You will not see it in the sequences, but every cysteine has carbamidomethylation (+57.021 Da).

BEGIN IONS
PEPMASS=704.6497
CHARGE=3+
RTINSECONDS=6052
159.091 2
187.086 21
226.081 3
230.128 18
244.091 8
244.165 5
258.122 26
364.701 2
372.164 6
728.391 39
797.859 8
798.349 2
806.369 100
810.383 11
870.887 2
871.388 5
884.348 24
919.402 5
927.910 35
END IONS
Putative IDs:
1. AWNEPGGNSNNQDPWGGRR | uncertain, 60%
2. something unlisted | uncertain, 40%
Precursor neutral mass: 2110.927 Da
Fragment ions: 806.37 (y15 2+) | 728.39 (y6) | 927.91 (y17 2+) | 258.12 (b2) | 230.13 (a2) | 244.09 (NE internal) | 797.86 (y15-NH3 2+) | 372.16 (b3) | 919.40 (y17-NH3 2+) | 871.39 (y16 2+ isotope) | 226.08 (NE-H2O internal) | 870.89 (y16 2+) | 364.70 (y6 2+) | 159.09 (immonium W)

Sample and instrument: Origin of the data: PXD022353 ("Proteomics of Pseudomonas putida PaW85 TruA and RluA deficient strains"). Sample origin: Pseudomonas putida KT2440. Conditions of this sample: strain: PaW85 (KT2440 isogenic); material: whole cells; genotype: wild type; medium: M9 glucose + casamino acids; time: mid-log phase. Digest: trypsin. Recorded on LTQ Orbitrap XL.